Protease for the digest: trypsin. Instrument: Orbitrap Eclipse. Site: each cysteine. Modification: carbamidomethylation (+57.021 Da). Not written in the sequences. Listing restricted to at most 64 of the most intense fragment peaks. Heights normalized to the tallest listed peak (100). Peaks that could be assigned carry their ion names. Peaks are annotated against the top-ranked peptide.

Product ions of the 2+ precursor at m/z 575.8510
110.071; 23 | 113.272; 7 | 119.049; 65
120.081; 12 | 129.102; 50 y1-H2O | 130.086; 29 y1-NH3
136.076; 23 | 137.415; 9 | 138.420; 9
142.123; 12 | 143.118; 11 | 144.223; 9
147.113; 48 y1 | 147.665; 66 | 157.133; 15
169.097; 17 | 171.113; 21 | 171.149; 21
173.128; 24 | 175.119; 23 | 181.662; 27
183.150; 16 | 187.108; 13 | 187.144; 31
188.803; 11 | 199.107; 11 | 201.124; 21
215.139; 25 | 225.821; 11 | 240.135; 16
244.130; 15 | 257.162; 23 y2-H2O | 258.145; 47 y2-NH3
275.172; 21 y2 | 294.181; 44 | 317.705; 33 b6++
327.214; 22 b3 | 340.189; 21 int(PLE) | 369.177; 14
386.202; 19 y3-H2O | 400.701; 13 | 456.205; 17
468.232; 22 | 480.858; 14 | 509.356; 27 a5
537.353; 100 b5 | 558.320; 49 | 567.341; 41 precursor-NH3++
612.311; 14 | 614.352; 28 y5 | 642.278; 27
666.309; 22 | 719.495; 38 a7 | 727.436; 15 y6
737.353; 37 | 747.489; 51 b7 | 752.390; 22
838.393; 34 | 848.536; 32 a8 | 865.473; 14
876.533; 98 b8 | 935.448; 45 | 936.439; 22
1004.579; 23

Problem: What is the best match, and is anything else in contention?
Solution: RAVPLPLEQK
Match confidence: 0.99
Close rivals: none in contention

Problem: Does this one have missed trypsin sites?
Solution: Missed after R1; count 1.

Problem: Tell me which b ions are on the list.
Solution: b3, b5, b6, b7 and b8.

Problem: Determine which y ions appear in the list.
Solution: y1, y2, y5 and y6.

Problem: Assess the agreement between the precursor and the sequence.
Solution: Calculation gives m/z 575.8508, hence an error of +0.4 ppm.